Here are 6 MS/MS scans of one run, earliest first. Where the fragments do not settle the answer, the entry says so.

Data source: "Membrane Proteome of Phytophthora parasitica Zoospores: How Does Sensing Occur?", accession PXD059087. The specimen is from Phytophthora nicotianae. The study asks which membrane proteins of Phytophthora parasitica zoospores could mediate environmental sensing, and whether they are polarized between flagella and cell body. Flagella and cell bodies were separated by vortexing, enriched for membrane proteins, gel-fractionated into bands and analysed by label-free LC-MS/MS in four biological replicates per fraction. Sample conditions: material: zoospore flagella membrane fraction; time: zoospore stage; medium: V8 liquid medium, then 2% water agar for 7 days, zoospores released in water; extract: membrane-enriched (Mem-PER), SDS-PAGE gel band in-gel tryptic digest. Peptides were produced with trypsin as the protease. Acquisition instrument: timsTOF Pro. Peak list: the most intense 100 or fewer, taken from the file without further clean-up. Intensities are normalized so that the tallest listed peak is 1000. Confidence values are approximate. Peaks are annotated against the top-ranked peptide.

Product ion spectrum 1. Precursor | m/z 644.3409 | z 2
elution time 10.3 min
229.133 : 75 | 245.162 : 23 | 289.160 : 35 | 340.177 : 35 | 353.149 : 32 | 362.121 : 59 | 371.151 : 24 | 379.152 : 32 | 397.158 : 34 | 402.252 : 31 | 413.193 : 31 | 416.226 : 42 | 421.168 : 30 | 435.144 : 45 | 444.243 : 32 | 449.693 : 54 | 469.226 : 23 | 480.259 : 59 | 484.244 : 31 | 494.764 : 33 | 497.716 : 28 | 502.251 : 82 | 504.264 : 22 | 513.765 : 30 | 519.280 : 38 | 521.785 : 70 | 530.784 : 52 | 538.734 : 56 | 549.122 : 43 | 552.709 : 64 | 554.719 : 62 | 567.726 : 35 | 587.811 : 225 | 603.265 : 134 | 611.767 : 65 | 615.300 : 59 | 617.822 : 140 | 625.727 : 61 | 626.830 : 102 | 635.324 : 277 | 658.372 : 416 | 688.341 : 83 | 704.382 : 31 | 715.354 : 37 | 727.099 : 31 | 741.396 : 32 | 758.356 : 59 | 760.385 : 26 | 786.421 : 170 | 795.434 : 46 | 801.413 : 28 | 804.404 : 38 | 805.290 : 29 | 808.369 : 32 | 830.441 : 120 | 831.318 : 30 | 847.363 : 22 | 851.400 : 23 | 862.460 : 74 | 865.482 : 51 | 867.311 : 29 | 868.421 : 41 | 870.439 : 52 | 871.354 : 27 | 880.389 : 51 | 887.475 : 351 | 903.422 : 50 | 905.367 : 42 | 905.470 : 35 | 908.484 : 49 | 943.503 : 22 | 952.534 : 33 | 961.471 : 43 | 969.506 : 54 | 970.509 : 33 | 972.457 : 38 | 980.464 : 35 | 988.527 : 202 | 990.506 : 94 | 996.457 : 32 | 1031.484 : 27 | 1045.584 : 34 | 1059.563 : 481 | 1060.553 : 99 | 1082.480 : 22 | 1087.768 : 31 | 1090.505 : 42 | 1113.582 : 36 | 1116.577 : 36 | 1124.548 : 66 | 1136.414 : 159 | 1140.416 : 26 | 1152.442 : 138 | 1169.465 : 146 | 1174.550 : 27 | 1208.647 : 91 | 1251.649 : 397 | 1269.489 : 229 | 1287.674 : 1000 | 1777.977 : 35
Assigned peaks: none
Possible sequences: none found

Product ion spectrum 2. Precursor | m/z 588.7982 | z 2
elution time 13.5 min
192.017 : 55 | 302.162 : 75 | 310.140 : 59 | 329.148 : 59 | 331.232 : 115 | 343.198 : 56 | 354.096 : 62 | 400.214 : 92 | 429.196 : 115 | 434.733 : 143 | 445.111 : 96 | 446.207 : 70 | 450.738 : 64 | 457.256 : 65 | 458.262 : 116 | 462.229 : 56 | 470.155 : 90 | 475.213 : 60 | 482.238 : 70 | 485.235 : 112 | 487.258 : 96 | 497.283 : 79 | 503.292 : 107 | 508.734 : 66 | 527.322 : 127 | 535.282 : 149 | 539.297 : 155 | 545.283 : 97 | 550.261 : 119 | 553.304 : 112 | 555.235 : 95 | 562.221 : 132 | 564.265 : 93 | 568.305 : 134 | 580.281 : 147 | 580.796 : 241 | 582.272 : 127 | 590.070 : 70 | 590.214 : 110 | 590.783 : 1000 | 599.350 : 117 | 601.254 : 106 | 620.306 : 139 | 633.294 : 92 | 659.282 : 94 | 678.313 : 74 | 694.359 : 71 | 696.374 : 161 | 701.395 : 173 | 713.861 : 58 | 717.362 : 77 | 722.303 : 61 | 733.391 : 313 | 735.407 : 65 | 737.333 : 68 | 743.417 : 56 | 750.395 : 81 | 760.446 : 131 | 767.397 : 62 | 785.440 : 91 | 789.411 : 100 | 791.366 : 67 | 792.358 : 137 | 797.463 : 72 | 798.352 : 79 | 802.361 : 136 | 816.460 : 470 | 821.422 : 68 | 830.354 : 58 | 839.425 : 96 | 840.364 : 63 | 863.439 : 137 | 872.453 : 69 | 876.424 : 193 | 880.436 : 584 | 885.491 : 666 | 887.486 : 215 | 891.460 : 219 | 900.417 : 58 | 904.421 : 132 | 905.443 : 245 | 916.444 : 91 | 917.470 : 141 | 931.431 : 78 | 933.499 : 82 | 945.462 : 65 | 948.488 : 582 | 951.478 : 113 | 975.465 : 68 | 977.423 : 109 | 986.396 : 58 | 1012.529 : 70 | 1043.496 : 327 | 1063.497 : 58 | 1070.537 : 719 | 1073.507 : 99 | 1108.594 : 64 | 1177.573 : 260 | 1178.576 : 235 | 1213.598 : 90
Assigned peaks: none
Possible sequences: no peptide assigned

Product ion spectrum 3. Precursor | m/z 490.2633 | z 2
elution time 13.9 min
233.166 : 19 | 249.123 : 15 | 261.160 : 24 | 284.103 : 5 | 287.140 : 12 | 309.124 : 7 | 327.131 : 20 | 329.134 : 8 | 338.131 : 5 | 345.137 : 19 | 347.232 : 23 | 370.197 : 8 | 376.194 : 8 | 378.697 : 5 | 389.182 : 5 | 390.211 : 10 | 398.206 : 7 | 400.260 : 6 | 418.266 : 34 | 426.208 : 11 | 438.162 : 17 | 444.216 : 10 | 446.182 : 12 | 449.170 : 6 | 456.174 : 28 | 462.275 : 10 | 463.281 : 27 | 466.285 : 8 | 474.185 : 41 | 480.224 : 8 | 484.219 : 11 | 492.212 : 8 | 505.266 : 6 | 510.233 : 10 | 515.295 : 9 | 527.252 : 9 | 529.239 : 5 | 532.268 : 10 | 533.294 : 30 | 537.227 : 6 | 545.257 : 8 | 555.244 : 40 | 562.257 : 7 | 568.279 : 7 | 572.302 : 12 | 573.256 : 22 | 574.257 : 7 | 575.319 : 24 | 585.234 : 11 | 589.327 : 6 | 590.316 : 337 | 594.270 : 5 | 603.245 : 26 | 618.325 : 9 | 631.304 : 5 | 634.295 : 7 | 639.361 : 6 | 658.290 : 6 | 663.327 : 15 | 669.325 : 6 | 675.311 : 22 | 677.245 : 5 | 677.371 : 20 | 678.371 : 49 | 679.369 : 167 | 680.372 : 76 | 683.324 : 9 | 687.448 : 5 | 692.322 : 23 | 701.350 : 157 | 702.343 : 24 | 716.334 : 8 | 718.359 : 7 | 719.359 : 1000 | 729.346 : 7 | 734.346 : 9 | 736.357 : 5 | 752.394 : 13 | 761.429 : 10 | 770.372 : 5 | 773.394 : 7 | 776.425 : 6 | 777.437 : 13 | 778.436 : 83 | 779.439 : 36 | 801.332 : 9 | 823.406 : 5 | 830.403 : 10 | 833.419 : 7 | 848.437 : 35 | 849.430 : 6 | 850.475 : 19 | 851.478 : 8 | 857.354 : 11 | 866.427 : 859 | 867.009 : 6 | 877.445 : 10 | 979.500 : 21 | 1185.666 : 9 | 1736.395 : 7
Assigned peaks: none
Possible sequences: unassigned

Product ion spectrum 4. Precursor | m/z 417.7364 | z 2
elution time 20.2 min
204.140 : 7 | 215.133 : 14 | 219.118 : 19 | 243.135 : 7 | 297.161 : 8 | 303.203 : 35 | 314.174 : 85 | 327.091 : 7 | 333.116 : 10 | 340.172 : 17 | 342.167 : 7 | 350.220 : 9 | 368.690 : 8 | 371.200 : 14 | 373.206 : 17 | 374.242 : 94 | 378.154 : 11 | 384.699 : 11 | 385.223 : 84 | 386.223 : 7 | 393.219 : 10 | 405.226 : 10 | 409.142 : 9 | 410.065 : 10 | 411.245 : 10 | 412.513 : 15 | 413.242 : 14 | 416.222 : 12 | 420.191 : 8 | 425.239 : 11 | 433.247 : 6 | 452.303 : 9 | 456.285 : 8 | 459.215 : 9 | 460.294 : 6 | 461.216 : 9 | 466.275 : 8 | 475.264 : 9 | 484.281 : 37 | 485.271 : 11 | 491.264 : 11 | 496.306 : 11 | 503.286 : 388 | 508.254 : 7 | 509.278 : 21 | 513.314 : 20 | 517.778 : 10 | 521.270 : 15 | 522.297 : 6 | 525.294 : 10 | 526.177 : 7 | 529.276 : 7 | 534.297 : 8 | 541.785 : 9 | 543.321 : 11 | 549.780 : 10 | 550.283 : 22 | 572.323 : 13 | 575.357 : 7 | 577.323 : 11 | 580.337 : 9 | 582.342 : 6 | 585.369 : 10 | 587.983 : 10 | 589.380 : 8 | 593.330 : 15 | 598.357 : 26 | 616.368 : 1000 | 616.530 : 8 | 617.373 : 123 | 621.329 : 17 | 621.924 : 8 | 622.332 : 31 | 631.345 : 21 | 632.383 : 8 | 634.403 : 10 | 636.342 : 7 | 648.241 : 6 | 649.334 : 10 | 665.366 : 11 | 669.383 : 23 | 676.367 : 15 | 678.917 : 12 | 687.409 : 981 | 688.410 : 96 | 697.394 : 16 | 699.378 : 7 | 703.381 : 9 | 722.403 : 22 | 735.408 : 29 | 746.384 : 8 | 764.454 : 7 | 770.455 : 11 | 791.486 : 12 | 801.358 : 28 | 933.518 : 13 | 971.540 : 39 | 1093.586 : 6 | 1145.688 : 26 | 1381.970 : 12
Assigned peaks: 219.12 = b2, 243.14 = internal LE, 303.20 = y3, 314.17 = internal ALE, 374.24 = y4, 413.24 = internal LEAV, 485.27 = y5-H2O, 503.29 = y5, 598.36 = y6-H2O, 616.37 = y6, 617.37 = y6 13C, 631.35 = b6, 669.38 = y7-H2O, 687.41 = y7, 688.41 = y7 13C
Possible sequences: {"FALEAVGK": 0.90}

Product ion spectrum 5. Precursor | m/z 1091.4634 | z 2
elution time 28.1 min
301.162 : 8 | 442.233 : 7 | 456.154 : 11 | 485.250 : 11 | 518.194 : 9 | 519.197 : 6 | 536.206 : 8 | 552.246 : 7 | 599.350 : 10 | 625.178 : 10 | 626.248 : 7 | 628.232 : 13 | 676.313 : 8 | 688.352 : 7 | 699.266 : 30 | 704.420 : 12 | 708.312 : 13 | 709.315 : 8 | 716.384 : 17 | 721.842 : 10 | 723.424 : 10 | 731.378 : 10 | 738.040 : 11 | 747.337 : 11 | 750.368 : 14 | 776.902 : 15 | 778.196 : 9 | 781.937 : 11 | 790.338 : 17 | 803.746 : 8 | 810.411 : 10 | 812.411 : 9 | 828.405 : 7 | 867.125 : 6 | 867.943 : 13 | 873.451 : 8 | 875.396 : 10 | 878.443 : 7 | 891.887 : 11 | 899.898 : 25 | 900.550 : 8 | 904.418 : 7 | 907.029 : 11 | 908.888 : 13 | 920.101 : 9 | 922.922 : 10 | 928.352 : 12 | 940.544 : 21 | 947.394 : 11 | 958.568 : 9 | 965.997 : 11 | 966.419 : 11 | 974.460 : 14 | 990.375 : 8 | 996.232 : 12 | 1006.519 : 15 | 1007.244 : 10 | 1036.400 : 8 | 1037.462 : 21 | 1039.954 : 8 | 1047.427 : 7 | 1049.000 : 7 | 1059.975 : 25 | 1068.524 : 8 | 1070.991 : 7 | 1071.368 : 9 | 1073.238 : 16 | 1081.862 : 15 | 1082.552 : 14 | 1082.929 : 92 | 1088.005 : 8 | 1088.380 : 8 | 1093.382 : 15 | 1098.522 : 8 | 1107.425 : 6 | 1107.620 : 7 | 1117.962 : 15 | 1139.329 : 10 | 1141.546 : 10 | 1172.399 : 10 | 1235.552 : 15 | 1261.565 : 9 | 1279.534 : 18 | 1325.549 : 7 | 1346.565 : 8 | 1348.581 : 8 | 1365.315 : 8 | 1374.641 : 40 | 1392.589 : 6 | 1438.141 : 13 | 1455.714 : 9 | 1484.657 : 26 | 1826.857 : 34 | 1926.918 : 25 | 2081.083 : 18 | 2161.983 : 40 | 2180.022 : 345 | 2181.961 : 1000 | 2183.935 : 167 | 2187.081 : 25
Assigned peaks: 518.19 = b5-H2O, 519.20 = b5-H2O 13C, 536.21 = b5, 699.27 = b6, 790.34 = y7, 947.39 = b8, 974.46 = y9, 1082.93 = parent-NH3 2+, 1107.43 = b9, 1235.55 = y11, 1392.59 = b12
Possible sequences: {"TAM[Oxidation]DTYTFC[Carbamidomethyl]TALGDEEANR": 0.60}

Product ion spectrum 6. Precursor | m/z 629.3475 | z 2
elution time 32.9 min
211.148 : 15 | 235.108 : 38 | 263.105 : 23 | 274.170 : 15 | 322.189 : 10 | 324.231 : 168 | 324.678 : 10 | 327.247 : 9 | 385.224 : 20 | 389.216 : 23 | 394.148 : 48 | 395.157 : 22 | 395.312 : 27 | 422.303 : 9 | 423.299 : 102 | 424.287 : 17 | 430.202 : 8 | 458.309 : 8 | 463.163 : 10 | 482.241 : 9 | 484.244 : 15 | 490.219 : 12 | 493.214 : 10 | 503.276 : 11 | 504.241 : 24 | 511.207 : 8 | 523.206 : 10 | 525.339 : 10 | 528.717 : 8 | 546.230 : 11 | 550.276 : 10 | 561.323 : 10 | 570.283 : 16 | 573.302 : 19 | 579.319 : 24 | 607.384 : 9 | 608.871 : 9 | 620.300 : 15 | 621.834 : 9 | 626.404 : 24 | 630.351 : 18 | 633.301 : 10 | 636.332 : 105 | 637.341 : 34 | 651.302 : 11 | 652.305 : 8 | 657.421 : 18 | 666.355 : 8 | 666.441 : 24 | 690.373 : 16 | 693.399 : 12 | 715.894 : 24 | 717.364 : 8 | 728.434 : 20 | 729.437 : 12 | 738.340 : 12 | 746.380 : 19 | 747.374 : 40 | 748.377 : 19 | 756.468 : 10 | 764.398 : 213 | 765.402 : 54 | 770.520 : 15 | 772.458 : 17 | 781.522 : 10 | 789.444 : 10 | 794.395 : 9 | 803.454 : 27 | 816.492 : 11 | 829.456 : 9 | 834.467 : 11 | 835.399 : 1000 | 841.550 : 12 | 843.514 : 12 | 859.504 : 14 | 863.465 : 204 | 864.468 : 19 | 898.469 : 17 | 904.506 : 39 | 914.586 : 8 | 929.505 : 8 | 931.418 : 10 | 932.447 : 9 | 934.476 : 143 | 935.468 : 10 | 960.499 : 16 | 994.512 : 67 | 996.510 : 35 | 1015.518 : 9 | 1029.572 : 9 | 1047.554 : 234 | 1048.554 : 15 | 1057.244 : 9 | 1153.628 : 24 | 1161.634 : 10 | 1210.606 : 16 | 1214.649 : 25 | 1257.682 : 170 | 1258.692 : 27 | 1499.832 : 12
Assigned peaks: none
Possible sequences: no confident match